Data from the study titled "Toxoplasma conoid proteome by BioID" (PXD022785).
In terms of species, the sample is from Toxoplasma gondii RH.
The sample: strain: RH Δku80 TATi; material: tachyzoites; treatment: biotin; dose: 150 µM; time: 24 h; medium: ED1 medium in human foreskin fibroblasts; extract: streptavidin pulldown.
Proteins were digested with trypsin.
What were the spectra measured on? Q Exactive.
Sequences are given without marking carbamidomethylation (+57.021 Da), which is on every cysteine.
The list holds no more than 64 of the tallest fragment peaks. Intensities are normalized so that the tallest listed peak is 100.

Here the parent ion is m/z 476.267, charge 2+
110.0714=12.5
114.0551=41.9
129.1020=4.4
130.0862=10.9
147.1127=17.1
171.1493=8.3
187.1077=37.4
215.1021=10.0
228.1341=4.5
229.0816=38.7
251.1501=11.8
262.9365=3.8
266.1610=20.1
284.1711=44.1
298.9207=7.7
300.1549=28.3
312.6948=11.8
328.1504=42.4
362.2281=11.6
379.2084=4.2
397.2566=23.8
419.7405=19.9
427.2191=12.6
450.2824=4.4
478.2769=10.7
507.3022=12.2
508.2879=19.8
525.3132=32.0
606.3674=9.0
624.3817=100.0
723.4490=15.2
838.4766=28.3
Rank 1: (ac)-ADVVQLHK
Probability: 99%
Molecular formula: C42H70N12O13; Monoisotopic mass: 950.5185 Da; Intensity explained: 95%; Bond coverage: 7 of 7; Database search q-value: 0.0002; Source protein: Uncharacterized protein (BN1205_092960, B6K9X9); Protein positions: 2-9; Observed mass: 950.519 Da
Explained peaks: imm. H (110.0714), b1 (114.0551), y1-H2O (129.1020), y1-NH3 (130.0862), y1 (147.1127), internal DV-CO (187.1077), internal DV (215.1021), internal VQ (228.1341), b2 (229.0816), internal LH (251.1501), y2-H2O (266.1610), y2 (284.1711), a3 (300.1549), y5++ (312.6948), b3 (328.1504), y6++ (362.2281), internal QLH (379.2084), y3 (397.2566), y7++ (419.7405), b4 (427.2191), internal VQLH (478.2769), y4-H2O (507.3022), y4-NH3 (508.2879), y4 (525.3132), y5 (624.3817), y6 (723.4490), y7 (838.4766)